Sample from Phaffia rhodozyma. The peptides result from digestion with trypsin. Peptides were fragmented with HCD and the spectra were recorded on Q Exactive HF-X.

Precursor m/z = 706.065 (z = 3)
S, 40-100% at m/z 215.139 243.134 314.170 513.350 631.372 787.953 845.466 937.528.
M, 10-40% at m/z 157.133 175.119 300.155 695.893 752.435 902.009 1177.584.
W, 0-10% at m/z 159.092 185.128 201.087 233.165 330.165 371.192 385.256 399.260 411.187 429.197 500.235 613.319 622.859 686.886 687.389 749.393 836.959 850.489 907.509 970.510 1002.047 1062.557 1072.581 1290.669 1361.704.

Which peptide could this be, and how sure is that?
LEAIDAIEPPVRPSDKPLR
Probability correct: 0.99

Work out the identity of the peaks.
[(157.13, "internal-AI-CO"), (175.12, "y1"), (185.13, "internal-AI"), (201.09, "internal-EA"), (215.14, "a2"), (243.13, "b2"), (300.16, "internal-AID"), (314.17, "b3"), (371.19, "internal-AIDA"), (385.26, "y3"), (429.20, "internal-EAID"), (513.35, "y4"), (613.32, "b6"), (622.86, "y11-NH3++"), (631.37, "y11++"), (686.89, "y12-H2O++"), (687.39, "y12-H2O++ 13C"), (695.89, "y12++"), (752.44, "y13++"), (787.95, "y14++"), (836.96, "y15-NH3++"), (845.47, "y15++"), (902.01, "y16++"), (937.53, "y17++"), (1002.05, "y18++")]

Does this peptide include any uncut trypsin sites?
No missed sites.

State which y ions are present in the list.
y1, y3, y4, y11, y12, y13, y14, y15, y16, y17 and y18.